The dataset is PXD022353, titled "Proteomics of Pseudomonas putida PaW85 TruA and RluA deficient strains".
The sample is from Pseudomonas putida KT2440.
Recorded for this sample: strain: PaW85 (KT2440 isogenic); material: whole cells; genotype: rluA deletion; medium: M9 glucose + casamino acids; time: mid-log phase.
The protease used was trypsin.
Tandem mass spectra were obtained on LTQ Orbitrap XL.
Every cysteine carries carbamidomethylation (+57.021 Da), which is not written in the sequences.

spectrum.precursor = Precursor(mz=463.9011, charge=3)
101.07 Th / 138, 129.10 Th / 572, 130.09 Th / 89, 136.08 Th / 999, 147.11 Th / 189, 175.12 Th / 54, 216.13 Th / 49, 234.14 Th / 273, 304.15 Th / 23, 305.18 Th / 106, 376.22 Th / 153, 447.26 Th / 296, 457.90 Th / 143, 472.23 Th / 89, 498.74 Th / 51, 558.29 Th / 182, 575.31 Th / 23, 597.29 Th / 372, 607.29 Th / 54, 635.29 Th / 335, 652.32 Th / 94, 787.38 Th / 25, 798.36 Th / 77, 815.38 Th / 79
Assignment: QFRGYYQAAASK - 99%
Modifications: none | Formula: C63H92N18O18 | Error: -1.6 ppm | Matched intensity: 87% | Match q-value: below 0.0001 | Protein: Small ribosomal subunit protein uS4 (rpsD, Q88QL2) | Organism: Pseudomonas putida | Order not shown by the fragments: Q1-Y5
Labelled peaks: 147.11 y1, 234.14 y2, 305.18 y3, 376.22 y4, 447.26 y5, 575.31 y6, 652.32 b5, 815.38 b6, 129.10 y1-18, 130.09 y1-17, 216.13 y2-18, 558.29 y6-17, 635.29 b5-17, 798.36 b6-17, 498.74 b8-18^2, 101.07 a1, 787.38 a6, 457.90 precursor-18^3, 136.08 immonium Y